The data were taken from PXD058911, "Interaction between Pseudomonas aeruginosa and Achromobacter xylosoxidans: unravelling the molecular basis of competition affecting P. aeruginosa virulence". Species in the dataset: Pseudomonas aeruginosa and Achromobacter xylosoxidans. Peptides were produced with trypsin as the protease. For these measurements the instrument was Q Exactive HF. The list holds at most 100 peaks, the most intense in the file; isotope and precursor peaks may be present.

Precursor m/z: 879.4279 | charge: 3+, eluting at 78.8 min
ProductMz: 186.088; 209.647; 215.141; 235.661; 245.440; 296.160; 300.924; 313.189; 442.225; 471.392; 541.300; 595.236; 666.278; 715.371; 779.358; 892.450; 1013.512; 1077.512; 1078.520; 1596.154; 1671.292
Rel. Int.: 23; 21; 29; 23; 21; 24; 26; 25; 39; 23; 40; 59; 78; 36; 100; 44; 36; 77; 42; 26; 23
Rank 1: EIAQVGSISANSDSSIGQIIADAM(+15.99)DK (strong)
Modified residues: oxidation on M24; Molecular formula: C108H182N30O44S; Monoisotopic mass: 2635.2647 Da; Precursor mass error: -1.1 ppm; Bonds covered: 7 of 25; From protein: Chaperonin GroEL (groL, A0A0X8P2I1); Species: Alcaligenes xylosoxydans; Measured neutral mass: 2635.262 Da
Interpreted peaks: 186.088 [int. AN]; 215.141 [a2]; 296.160 [b3-18]; 442.225 [b4]; 541.300 [b5]; 595.236 [y5]; 666.278 [y6]; 779.358 [y7]; 892.450 [y8]; 1077.512 [y10]; 1078.520 [y10 iso1]